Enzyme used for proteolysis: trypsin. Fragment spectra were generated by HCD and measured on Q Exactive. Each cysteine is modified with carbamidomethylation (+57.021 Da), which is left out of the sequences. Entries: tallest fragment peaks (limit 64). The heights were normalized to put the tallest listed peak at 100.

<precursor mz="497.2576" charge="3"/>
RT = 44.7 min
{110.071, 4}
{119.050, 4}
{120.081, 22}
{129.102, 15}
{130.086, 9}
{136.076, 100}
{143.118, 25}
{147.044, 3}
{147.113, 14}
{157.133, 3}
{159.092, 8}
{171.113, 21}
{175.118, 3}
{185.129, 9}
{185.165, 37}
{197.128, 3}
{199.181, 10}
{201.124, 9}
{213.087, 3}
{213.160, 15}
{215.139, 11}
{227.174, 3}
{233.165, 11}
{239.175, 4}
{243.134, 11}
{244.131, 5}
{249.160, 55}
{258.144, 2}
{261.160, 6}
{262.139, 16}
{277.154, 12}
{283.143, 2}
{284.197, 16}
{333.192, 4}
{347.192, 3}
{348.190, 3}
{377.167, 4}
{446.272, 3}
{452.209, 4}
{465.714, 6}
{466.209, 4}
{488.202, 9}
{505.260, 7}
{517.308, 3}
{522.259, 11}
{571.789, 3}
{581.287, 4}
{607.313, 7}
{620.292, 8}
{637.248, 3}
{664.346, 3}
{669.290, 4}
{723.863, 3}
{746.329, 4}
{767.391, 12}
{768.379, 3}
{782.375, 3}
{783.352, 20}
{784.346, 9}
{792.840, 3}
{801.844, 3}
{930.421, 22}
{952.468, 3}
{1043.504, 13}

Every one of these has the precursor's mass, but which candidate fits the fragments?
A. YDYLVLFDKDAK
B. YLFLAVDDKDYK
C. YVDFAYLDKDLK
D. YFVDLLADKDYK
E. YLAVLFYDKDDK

Final answer: E, YLAVLFYDKDDK.

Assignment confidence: firm
What each peak is:
120.081: imm F
129.102: y1-18
130.086: y1-17
136.076: imm Y
143.118: AV-28 internal
147.113: y1
157.133: LA-28 internal
171.113: AV internal
185.129: LA internal
185.165: VL-28 internal
213.160: VL internal
233.165: LF-28 internal
244.131: y2-18
249.160: a2
261.160: LF internal
262.139: y2
277.154: b2
284.197: LAV internal
348.190: b3
377.167: y3
465.714: y7^2
505.260: y4
522.259: y8^2
571.789: y9^2
607.313: y10^2
620.292: y5
783.352: y6
930.421: y7
1043.504: y8